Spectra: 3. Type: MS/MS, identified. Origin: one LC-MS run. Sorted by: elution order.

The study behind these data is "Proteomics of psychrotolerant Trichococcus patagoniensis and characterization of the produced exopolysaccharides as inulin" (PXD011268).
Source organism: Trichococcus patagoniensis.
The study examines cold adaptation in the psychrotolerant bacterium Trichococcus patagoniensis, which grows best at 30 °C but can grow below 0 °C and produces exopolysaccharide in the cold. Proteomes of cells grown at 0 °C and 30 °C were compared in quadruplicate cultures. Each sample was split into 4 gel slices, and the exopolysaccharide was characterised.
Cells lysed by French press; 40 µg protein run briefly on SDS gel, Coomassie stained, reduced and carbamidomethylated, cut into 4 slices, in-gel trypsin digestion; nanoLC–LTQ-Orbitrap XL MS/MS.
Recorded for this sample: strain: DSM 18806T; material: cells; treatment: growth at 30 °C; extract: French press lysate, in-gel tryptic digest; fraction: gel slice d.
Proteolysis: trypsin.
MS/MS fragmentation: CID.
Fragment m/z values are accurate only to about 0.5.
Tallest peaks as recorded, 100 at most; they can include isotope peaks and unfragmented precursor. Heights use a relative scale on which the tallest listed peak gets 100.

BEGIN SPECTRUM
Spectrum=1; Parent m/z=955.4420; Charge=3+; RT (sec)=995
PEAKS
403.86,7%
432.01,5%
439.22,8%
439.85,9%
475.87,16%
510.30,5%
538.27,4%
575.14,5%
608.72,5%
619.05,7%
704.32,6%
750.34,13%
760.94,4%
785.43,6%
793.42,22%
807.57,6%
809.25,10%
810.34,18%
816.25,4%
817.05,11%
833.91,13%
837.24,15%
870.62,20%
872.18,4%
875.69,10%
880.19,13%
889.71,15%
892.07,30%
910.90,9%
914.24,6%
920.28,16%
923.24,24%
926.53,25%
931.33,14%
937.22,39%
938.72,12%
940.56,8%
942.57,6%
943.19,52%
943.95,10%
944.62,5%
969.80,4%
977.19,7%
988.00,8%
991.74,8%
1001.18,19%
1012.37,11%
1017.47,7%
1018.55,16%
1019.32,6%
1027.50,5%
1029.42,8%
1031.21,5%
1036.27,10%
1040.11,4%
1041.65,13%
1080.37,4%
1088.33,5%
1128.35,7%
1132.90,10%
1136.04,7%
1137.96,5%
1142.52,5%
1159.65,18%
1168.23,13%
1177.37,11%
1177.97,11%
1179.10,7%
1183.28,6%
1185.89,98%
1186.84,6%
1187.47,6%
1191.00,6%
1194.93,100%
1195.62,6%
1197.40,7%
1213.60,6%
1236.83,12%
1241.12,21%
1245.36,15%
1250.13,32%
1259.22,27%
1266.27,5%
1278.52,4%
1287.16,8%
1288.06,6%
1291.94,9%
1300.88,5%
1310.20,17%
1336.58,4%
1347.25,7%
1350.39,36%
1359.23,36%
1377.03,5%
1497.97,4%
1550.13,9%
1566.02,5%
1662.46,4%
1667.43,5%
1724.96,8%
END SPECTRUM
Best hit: ATTTTPDTTEN[Deamidated]GSSSNTGQTTTQAYTVK
Confidence in the match: fairly high, 85%
Precursor mass error: +6.9 ppm
Bond coverage: 12 of 27
Explained peaks:
510.30	y4
750.34	y14++
793.42	y7-NH3
810.34	y7
837.24	y16++
923.24	y18++
988.00	y19++
1012.37	y9
1029.42	y20-H2O++
1142.52	b23++
1177.97	b24++
1194.93	y23++
1278.52	b13
1310.20	b26++
1350.39	b27-H2O++
1359.23	b27++

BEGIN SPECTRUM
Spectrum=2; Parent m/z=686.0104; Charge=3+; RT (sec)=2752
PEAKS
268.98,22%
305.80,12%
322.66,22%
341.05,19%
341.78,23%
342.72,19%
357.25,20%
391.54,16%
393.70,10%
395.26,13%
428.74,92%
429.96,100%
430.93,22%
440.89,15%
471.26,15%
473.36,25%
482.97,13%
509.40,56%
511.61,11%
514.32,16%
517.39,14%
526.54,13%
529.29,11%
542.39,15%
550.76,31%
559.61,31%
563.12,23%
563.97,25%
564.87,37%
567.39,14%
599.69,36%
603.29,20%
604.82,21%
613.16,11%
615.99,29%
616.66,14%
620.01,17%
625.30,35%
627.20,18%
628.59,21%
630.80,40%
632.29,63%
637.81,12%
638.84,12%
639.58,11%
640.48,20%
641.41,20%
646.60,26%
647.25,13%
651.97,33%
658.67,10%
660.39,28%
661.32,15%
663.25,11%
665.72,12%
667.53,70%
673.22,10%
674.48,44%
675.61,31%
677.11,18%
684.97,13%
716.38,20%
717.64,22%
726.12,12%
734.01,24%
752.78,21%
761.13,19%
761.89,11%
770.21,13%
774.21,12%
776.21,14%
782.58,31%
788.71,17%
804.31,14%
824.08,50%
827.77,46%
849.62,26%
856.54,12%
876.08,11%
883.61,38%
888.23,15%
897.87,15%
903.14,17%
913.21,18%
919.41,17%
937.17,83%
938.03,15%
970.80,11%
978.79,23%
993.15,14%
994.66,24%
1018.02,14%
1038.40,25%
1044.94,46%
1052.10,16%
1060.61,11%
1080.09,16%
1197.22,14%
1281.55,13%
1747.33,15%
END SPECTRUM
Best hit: TGLEYLFLTNEEQDINR selected as M+1
Confidence in the match: high, 99%
Bond coverage: 5 of 16
Explained peaks:
509.40	y8++
517.39	y4
559.61	y9++
616.66	y10++
632.29	b11-H2O++
770.21	b13++
774.21	y6
827.77	y13++ or b14++
883.61	y14-H2O++ or b15++
1038.40	b9
1281.55	b11

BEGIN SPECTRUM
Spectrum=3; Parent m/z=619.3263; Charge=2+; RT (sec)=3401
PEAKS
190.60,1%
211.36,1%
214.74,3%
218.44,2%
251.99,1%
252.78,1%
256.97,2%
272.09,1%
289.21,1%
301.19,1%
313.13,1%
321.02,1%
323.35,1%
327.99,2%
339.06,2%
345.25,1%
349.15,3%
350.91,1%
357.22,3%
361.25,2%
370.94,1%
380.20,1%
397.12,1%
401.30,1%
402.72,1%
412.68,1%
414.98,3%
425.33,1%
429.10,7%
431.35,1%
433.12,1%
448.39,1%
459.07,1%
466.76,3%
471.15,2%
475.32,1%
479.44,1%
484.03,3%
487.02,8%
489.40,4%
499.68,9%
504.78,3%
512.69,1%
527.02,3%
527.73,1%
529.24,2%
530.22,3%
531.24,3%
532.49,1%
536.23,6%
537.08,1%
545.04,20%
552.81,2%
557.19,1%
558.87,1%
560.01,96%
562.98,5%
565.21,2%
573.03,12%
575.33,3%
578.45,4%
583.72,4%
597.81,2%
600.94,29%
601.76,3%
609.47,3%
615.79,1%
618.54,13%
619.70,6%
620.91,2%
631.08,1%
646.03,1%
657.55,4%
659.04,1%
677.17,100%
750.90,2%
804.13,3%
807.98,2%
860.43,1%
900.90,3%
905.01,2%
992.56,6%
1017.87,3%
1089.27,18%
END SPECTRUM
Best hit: IMALMPFTLAE selected as M+1
Confidence in the match: high, 99%
Bond coverage: 5 of 10
Explained peaks:
414.98	y4-H2O
429.10	b4
560.01	b5
677.17	y6
804.13	b7
992.56	y9
1089.27	b10